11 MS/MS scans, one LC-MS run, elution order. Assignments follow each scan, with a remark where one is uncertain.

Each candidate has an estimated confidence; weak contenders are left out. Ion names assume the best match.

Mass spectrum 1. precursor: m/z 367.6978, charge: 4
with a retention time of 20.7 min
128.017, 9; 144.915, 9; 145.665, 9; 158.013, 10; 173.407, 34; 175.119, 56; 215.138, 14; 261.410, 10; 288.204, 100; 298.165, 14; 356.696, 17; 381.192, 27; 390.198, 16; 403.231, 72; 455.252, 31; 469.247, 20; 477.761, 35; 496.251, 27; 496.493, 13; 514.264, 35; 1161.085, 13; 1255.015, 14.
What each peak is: 288.204 y2 | 403.231 y3 | 175.119 y1 | 514.264 y4-NH3 | 469.247 b8^2 | 215.138 a2
Rank 1: LEHKPQGFQDLR
ID confidence: 90%
Intensity explained: 51%; Source protein: Protease 2 (ptrB, A0A0D8FYJ7); Order not shown by the fragments: L1-F8

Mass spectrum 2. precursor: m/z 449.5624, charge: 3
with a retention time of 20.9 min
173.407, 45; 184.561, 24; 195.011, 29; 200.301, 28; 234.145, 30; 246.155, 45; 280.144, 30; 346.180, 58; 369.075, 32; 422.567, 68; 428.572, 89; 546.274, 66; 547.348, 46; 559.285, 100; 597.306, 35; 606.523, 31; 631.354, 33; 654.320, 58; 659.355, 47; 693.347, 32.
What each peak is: 559.285 y5 | 546.274 b4 | 659.355 b5 | 246.155 y2 | 280.144 y5^2
Rank 1: LREM(ox)IEPTDAR
ID confidence: 90%
Intensity explained: 31%; Source protein: DNA-directed RNA polymerase subunit beta' (rpoC, A0A0D8FX28); Order not shown by the fragments: L1-M4, P7-D9, A10-R11

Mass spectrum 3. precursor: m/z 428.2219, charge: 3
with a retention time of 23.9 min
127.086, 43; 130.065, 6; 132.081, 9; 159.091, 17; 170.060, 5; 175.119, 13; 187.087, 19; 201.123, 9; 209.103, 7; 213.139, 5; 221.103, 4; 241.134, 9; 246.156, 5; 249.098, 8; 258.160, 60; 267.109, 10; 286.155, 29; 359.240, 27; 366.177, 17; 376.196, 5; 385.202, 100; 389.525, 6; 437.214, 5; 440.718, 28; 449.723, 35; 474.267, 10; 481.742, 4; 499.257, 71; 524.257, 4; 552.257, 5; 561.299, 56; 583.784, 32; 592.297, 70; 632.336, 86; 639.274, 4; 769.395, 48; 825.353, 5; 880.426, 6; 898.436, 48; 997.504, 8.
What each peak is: 385.202 y7^2 | 632.336 y6 | 499.257 y9^2 | 592.297 y10^2 | 258.160 a2 | 561.299 y5 | 769.395 y7 | 898.436 y8 | 449.723 y8^2 | 583.784 y10-NH3^2 | 286.155 b2 | 440.718 y8-H2O^2 | 359.240 y3 | 159.091 Imm-W | 366.177 int(VEH) | 175.119 y1 | 267.109 int(EH) | 474.267 y4 | 249.098 int(EH-H2O) | 997.504 y9 | 209.103 int(HA) | 880.426 y8-H2O | 437.214 int(VEHA) | 246.156 y2 | 552.257 int(WVEH) | 376.196 y7-H2O^2
Rank 1: VWVEHASDIAR
ID confidence: 99%
Intensity explained: 86%; Source protein: Succinate--CoA ligase [ADP-forming] subunit beta (sucC, A0A0D8FTE7); Order not shown by the fragments: none

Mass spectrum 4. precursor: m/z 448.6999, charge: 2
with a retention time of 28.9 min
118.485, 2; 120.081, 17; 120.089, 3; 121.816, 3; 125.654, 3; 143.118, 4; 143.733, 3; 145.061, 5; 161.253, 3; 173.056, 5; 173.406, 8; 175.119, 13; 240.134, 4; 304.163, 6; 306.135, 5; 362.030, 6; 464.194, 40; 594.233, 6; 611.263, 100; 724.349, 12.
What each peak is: 611.263 y4 | 464.194 y3 | 120.081 Imm-F | 175.119 y1 | 724.349 y5 | 594.233 y4-NH3 | 304.163 y2 | 306.135 y4^2 | 173.056 b2 | 145.061 a2
Rank 1: DGLFC(cam)ER
ID confidence: 99%
Intensity explained: 84%; Source protein: DNA-directed RNA polymerase subunit beta' (rpoC, A0A0D8FX28); Order not shown by the fragments: D1-G2

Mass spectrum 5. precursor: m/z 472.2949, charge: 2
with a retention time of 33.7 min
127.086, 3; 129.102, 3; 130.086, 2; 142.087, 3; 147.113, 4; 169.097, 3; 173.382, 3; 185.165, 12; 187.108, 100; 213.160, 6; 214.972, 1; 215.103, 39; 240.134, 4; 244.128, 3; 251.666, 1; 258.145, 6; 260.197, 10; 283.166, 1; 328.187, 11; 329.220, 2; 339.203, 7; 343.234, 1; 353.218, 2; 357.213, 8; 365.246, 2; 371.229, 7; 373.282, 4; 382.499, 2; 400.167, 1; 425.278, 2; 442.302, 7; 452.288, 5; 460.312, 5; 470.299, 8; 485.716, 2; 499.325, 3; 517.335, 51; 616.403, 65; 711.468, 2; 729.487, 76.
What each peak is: 187.108 a2 | 729.487 y7 | 616.403 y6 | 517.335 y5 | 215.103 b2 | 185.165 int(VI-CO) | 328.187 b3 | 260.197 y2 | 357.213 int(IVGS) | 371.229 int(GSLL) | 442.302 y4-H2O | 213.160 int(VI) | 258.145 int(GSL) | 460.312 y4 | 240.134 int(GSL-H2O) | 147.113 y1 | 373.282 y3 | 499.325 y5-H2O | 244.128 int(VGS) | 129.102 y1-H2O | 130.086 y1-NH3 | 365.246 y7^2
Rank 1: DVIVGSLLK
ID confidence: 99%
Intensity explained: 90%; Source protein: Porphobilinogen deaminase (hemC, A0A0D8FWX1); Order not shown by the fragments: D1-V2

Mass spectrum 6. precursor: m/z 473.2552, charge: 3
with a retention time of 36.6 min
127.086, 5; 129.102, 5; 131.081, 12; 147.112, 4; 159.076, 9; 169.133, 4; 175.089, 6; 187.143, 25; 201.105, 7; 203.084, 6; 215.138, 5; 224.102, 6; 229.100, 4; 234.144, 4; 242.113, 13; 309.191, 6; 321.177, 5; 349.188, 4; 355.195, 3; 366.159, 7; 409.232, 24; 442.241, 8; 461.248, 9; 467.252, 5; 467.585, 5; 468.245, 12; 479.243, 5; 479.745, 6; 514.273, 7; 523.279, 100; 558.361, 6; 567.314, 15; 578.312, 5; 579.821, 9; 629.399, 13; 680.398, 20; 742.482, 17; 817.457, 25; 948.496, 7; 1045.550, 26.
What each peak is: 523.279 y9^2 | 1045.550 y9 | 187.143 int(TI-CO) | 817.457 y7 | 409.232 y7^2 | 680.398 y6 | 567.314 y5 | 242.113 b3-H2O | 468.245 y4 | 131.081 a2 | 579.821 y10^2 | 159.076 b2 | 948.496 y8 | 201.105 int(PM-CO) | 514.273 y9-H2O^2 | 366.159 int(PMH) | 578.312 int(PMHLV) | 321.177 y3 | 467.585 precursor-NH3^3 | 479.243 int(IPMH) | 215.138 int(TI) | 467.252 precursor-H2O^3 | 129.102 y1-H2O | 229.100 int(PM) | 234.144 y2 | 147.112 y1 | 355.195 b4-H2O
Rank 1: GTTIPMHLVFSSK
ID confidence: 99%
Intensity explained: 79%; Source protein: 1,2-phenylacetyl-CoA epoxidase, subunit E (paaE, A0A0D8FXB6); Order not shown by the fragments: G1-T2

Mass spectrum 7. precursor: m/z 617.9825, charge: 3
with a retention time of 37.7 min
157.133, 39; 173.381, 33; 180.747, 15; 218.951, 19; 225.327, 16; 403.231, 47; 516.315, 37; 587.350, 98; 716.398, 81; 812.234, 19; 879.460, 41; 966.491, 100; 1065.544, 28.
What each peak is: 966.491 y8 | 587.350 y5 | 716.398 y6 | 403.231 y3 | 879.460 y7 | 157.133 a2 | 516.315 y4
Rank 1: ALLDDASTVSYEAIVER
ID confidence: 90%
Intensity explained: 77%; Source protein: Anthranilate synthase component 1 (trpE, A0A0D8FUL2); Order not shown by the fragments: A1-V9, V15-R17

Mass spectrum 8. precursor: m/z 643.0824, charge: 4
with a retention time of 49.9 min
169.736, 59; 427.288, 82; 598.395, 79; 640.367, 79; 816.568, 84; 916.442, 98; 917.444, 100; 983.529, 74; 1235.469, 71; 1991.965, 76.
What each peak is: 640.367 b6 | 983.529 y9
Rank 1: LLDAQVVGEGFENLTALGLAMDHR
ID confidence: 60%

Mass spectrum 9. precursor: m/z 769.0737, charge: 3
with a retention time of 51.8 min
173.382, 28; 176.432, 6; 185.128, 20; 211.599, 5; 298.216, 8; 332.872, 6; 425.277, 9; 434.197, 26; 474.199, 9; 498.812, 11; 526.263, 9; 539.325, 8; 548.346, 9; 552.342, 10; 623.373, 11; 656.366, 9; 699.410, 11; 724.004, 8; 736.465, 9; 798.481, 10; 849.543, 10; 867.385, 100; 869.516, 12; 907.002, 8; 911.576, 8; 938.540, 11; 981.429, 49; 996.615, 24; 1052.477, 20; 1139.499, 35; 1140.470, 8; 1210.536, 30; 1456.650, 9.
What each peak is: 867.385 y7 | 981.429 y8 | 1139.499 y10 | 1210.536 y11 | 434.197 y7^2 | 996.615 b9 | 185.128 b2 | 1052.477 y9 | 699.410 int(PLDILF) | 623.373 b6 | 849.543 b8 | 552.342 int(PLDIL) | 736.465 b7 | 526.263 y4 | 298.216 b3
Rank 1: IALPLDILFVASANPEDYTSR
ID confidence: 99%
Intensity explained: 68%; Source protein: Magnesium-chelatase 38 kDa subunit (bchI1, A0A0D8FSZ9); Order not shown by the fragments: I1-A2, P4-D6, P15-D17, Y18-R21

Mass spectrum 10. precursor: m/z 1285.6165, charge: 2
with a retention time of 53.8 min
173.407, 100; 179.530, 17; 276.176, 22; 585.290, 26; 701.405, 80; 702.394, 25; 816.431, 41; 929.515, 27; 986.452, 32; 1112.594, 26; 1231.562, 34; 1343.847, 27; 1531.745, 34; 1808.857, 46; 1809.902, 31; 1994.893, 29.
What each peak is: 701.405 y6 | 1808.857 y16 | 816.431 y7 | 1531.745 y13 | 929.515 y8
Rank 1: IGELYWGGYSEEAWLDPSWALK
ID confidence: 90%
Intensity explained: 38%; Source protein: Acrylyl-CoA reductase AcuI (acuI, A0A0D8FSF4); Order not shown by the fragments: I1-W6, G7-Y9, S10-W14, P17-K22

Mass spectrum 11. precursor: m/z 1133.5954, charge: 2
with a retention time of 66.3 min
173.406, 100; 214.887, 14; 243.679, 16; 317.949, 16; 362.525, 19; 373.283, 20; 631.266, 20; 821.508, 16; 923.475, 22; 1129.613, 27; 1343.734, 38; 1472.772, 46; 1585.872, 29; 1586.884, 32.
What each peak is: 1472.772 y13 | 1343.734 y12 | 1586.884 y14 M+1 | 1585.872 y14 | 1129.613 y10 | 373.283 y3
Rank 1: YAIADFLETLEENVDGLLLK
ID confidence: 90%
Intensity explained: 46%; Source protein: Uncharacterized protein (FEAC_14840, A0A0D8FWP8); Order not shown by the fragments: Y1-F6, T9-L10, E11-L17, L18-K20

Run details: This sample is of Ferrimicrobium acidiphilum DSM 19497 origin. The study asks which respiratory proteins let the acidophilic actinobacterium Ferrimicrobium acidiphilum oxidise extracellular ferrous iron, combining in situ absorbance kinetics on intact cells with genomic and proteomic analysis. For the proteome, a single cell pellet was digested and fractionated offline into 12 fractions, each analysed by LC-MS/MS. Conditions of this sample: strain: DSM 19497; material: cells. The digesting enzyme was trypsin. MS/MS on Orbitrap Fusion, fragmentation by HCD.